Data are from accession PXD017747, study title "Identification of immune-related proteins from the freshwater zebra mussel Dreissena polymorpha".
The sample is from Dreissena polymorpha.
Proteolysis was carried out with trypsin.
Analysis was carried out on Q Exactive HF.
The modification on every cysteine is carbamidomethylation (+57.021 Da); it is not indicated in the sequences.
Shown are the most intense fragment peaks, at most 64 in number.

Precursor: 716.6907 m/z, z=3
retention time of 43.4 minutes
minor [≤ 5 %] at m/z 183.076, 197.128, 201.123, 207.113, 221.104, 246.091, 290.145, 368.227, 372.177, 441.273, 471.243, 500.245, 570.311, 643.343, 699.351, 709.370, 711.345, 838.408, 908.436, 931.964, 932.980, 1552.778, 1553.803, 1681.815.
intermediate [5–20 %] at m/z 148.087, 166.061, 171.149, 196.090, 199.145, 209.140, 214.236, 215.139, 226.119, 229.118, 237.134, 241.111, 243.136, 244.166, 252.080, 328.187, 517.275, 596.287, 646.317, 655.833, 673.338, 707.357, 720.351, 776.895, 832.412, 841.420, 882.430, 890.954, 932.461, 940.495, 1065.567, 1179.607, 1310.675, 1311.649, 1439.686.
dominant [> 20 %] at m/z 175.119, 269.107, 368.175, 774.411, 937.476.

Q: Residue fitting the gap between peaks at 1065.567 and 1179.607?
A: Spacing 114.040 -> asparagine (N), residue mass 114.043.

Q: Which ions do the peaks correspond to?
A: 171.149 is internal-VV-CO, 175.119 is y1, 199.145 is internal-VV, 201.123 is internal-VE-CO, 209.140 is internal-HV-CO, 215.139 is internal-EI-CO, 229.118 is internal-VE, 237.134 is internal-HV, 241.111 is a2, 243.136 is internal-EI, 246.091 is internal-MN, 269.107 is b2, 290.145 is y2, 328.187 is internal-VVE, 368.175 is b3, 372.177 is internal-EIE, 441.273 is internal-VVEI, 471.243 is internal-VEIE, 500.245 is y4-NH3, 517.275 is y4, 596.287 is b5, 646.317 is y5, 655.833 is y10^2+, 709.370 is b6, 711.345 is y11-H2O^2+, 720.351 is y11^2+, 774.411 is y6, 776.895 is y12^2+, 832.412 is y13-H2O^2+, 838.408 is b7, 841.420 is y13^2+, 882.430 is y14-NH3^2+, 890.954 is y14^2+, 931.964 is y15-NH3^2+, 932.461 is y15-NH3^2+ isotope, 937.476 is y7, 940.495 is y15^2+, 1065.567 is y8, 1179.607 is y9, 1439.686 is y11, 1552.778 is y12, 1681.815 is y13

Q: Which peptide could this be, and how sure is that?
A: MHVVEIEMNKYKENLDR - 0.99

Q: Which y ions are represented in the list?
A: y1, y2, y4, y5, y6, y7, y8, y9, y10, y11, y12, y13, y14 and y15.

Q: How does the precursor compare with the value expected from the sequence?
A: A theoretical m/z of 716.6907 puts the error at 0.0 ppm.

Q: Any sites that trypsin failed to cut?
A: Cleavage was missed after K10 and K12, for a total of 2.

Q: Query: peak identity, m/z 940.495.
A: m/z 940.495 is assigned as y15^2+, that is, the last 15 residues (VVEIEMNKYKENLDR), charge 2+.